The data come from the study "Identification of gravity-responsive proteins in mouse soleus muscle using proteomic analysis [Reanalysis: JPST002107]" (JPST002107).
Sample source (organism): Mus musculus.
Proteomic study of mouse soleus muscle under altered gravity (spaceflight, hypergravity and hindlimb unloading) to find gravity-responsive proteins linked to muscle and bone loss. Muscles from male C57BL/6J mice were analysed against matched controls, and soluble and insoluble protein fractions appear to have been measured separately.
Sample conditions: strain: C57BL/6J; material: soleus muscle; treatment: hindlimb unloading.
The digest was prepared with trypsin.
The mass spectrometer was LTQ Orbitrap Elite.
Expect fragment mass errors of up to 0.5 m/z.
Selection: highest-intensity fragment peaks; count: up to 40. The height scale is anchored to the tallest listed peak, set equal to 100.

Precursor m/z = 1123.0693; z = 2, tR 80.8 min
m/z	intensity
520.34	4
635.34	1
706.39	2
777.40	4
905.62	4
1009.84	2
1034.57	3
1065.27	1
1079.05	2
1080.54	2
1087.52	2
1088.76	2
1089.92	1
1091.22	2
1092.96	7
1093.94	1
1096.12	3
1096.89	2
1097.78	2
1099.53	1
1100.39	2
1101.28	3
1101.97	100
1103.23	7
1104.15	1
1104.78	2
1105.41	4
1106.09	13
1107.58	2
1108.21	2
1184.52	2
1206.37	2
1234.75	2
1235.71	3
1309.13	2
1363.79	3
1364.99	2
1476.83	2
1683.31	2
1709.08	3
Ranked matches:
- [Carbamyl]-LATALQKLEEAEKAADESER | possible, 40%
Observed mass: 2244.124 Da
Annotated peaks:
520.34	y4
635.34	y5
706.39	y6
777.40	y7
905.62	y8
1034.57	y9
1105.41	y10
1234.75	y11
1363.79	y12
1476.83	y13
1709.08	b16-NH3
1364.99	y12 M+1